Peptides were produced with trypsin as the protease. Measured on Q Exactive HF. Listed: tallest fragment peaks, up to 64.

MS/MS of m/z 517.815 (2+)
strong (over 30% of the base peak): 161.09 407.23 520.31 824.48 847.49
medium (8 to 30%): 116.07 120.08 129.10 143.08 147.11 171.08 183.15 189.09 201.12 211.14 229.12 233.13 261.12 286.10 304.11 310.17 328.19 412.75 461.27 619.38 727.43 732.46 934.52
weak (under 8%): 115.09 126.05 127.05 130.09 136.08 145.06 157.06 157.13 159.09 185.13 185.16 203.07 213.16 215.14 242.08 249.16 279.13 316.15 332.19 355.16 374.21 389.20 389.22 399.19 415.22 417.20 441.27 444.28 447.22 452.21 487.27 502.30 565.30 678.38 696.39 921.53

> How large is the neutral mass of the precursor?
A neutral mass of 1033.615 Da follows from (m/z − 1.00728) × 2.

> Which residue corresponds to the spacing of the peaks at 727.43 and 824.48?
A gap of 97.05 fits proline (P), residue mass 97.05.

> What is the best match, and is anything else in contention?
IPPPEQLLK - 0.98

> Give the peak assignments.
y1-H2O at 129.10 | y1-NH3 at 130.09 | y1 at 147.11 | a2 at 183.15 | b2 at 211.14 | y7++ at 412.75 | y8++ at 461.27 | y6 at 727.43 | y7 at 824.48 | y8 at 921.53

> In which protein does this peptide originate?
Alanine--glyoxylate aminotransferase (LOC116300507, A0A6P8I9I0, Actinia tenebrosa), residues 12 to 20.

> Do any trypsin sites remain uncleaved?
No.

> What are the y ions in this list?
y1, y6, y7 and y8.